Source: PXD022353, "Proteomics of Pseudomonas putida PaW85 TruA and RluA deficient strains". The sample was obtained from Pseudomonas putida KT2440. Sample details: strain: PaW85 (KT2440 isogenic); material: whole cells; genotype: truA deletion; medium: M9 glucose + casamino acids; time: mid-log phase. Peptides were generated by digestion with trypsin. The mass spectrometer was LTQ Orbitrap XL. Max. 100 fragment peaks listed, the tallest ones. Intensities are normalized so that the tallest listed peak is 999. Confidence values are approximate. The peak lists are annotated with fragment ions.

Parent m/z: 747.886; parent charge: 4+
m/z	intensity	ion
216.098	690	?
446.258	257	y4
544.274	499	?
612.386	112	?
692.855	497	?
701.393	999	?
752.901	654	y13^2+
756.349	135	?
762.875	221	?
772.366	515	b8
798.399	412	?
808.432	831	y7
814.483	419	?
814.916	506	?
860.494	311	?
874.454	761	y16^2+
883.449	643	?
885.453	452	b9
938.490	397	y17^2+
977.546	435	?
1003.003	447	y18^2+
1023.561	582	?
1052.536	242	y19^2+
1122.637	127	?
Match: VAVMDAGQIVEQGSVAEVFLHPQHPTTK - high
Modified residues: none; Explained intensity: 41%; Cleavages seen: 8 of 27; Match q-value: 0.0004; Source protein: Methionine import ATP-binding protein MetN 1 (metN1, Q88RL5); Location: 212-239; Measured neutral mass: 2987.515 Da